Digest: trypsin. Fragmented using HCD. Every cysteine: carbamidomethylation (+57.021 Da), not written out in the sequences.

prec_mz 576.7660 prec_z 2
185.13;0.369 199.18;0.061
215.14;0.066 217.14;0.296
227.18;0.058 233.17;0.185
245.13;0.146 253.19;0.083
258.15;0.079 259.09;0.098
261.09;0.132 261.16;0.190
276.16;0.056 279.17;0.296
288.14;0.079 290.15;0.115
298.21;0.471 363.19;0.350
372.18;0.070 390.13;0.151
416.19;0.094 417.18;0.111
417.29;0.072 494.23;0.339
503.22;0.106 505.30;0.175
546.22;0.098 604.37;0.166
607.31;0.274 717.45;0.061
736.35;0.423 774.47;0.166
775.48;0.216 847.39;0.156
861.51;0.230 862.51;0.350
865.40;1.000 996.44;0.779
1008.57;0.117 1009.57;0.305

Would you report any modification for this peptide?
Yep: carbamylation on the N-terminus.

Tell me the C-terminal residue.
Lysine, written K.

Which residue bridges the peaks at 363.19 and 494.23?
Gap 131.04: methionine (M), residue mass 131.04.

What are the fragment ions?
y2	276.16
y3	363.19
y4	494.23
y5	607.31
y6	736.35
y7	865.40
y8	996.44
b2	288.14
b3	417.18
b4	546.22
y2-H2O	258.15
y7-H2O	847.39
internal IM-CO	217.14
internal IM	245.13
internal EE	259.09
internal ME	261.09
internal EEI	372.18
internal MEE	390.13
internal MEEI	503.22

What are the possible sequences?
[+43.0058]-LMEEIMSEK (very high, 99%)